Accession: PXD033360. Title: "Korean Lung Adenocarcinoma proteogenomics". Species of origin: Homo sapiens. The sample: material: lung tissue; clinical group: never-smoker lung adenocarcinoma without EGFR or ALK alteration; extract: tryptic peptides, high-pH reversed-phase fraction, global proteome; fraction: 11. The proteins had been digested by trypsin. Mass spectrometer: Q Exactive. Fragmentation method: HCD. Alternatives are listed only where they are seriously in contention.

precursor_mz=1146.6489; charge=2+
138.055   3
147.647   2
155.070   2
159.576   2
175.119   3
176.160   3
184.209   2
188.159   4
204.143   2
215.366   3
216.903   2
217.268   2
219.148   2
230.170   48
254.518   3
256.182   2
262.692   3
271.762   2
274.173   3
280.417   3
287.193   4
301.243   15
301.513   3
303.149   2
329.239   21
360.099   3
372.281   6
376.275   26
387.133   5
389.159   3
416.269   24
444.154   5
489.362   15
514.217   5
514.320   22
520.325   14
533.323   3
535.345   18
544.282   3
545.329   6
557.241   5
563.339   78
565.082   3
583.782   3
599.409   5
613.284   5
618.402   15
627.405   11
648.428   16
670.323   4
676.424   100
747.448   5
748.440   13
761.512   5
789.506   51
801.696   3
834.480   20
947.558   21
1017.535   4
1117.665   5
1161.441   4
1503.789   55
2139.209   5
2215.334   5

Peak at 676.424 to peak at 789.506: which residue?
Gap 113.082: leucine or isoleucine (L/I), residue mass 113.084.

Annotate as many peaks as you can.
y1 376.275 | y2 489.362 | y3 618.402 | y4 747.448 | y5 834.480 | y6 947.558 | y8 1117.665 | y11 1503.789 | b1 329.239 | b2 416.269 | b3 563.339 | b4 676.424 | b5 789.506 | b3-H2O 545.329 | a1 301.243 | a3 535.345 | a4 648.428 | a5 761.512 | int(PEC(+57.02)) 387.133 | int(PEC(+57.02)G) 444.154 | int(PEC(+57.02)GI) 557.241 | int(PEC(+57.02)GIL) 670.323 | whole tag 230.170

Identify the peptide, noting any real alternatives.
(+229.16)-VSFLIPEC(+57.02)GILSEELK(+229.16)
Chance of being right: 99%

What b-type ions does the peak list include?
b1, b2, b3, b4 and b5.

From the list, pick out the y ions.
y1, y2, y3, y4, y5, y6, y8 and y11.

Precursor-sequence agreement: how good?
The calculated m/z equals 1146.6499; accordingly, the error equals -0.9 ppm.

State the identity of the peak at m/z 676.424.
The identity of the m/z 676.424 peak is b4: the first 4 residues (VSFL), charge 1+.